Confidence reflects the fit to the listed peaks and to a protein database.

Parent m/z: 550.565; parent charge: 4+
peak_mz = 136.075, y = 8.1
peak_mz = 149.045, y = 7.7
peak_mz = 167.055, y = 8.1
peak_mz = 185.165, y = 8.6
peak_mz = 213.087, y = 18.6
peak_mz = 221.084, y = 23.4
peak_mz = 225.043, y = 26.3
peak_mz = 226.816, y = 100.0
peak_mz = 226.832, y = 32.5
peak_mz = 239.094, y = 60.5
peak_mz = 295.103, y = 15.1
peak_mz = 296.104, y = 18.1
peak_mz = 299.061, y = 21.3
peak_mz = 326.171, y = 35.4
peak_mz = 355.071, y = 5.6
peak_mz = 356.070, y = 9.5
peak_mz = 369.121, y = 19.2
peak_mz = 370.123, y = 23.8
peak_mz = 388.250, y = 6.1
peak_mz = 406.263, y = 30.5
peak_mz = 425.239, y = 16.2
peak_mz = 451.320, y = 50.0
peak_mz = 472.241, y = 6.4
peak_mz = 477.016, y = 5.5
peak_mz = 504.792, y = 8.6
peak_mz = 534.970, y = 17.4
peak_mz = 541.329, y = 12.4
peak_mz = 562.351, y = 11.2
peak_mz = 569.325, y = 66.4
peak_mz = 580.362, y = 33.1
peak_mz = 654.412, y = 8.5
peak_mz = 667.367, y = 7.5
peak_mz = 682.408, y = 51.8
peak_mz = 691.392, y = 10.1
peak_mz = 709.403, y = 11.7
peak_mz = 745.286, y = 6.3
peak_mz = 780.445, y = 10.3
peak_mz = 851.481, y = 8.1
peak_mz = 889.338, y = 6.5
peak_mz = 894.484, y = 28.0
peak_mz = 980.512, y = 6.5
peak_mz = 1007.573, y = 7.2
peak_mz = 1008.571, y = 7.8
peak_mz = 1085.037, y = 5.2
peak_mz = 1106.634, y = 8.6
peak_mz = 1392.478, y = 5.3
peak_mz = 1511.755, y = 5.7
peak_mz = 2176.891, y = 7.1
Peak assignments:
- 569.325: b2
- 682.408: b3
- 451.320: y1
- 326.171: LPD internal
- 580.362: y2
- 406.263: b1
- 894.484: b5
- 425.239: PDIV internal
- 541.329: a2
- 709.403: y3
- 562.351: y2-18
- 780.445: y4
- 691.392: y3-18
- 1106.634: b7
- 654.412: a3
- 136.075: imm(Y)
- 851.481: y5
- 1008.571: b6 isotope
- 667.367: PDIVIE internal
- 1007.573: b6
- 980.512: y6
Rank 1: [+304.2071]-TYLPDIVIEAAEEK[+304.2071]
Confidence: almost certain
PTMs: a TMTpro tag on the N-terminus and a TMTpro tag on K14; Calculated monoisotopic mass: 2198.2331 Da; Intensity explained: 47%; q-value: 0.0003; Taxon: Bdellovibrio bacteriovorus; Measured neutral mass: 2198.231 Da

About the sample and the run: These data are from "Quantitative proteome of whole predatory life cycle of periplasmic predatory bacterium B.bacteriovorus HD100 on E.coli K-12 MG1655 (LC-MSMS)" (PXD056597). Sample from Bdellovibrio bacteriovorus HD100. Experimental condition: strain: HD100 and K-12 MG1655; material: cell pellet; genotype: wild type; medium: Ca/HEPES buffer. Protease for the digest: trypsin. The experiment used Orbitrap Fusion Lumos as its mass spectrometer.